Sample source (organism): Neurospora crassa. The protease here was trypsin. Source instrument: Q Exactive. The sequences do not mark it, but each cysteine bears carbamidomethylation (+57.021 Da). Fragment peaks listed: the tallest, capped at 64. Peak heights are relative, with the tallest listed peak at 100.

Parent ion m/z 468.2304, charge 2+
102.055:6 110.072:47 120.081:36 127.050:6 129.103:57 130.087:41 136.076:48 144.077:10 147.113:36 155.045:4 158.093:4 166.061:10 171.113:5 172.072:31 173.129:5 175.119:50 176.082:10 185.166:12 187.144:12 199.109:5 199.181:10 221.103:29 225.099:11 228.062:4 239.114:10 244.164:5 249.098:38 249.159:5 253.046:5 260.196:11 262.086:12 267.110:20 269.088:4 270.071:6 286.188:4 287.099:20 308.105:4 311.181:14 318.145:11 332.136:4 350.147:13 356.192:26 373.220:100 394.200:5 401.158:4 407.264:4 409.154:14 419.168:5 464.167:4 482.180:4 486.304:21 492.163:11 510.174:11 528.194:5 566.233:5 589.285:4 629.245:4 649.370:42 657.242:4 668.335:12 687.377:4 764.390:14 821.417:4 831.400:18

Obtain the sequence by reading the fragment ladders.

Precursor (2+) at m/z 468.2304: neutral mass 934.446 Da.

y series | from C-terminus | start H2O + H+ (19.018):
y1 175.119: +156.101 = R
y3 373.220: +198.101 = perhaps P + T (order unknown)
y4 486.304: +113.084 = L/I
y5 649.370: +163.066 = Y
y6 764.390: +115.020 = D
y7 821.417: +57.027 = G
Delta mass, final y ion to intact peptide (MH+): 114.04 = N

b series read N-terminus first; origin at a proton (1.007):
b2 172.072: +171.065 = perhaps G + N (order unknown)
b3 287.099: +115.027 = D

Partial sequence: NGDYL[gap 198.101]R. Each L may be isoleucine.

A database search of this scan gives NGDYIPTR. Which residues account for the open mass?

198.101: PT, 198.100 by calculation
Peptide mass: 934.451 Da (calculated).

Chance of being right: 0.99
Identified fragments: 175.119 [y1], 373.220 [y3], 486.304 [y4], 649.370 [y5], 764.390 [y6], 821.417 [y7], 172.072 [b2], 287.099 [b3], 158.093 [y1-NH3], 356.192 [y3-NH3], 155.045 [b2-NH3], 269.088 [b3-H2O], 270.071 [b3-NH3], 144.077 [a2], 136.076 [imm Y]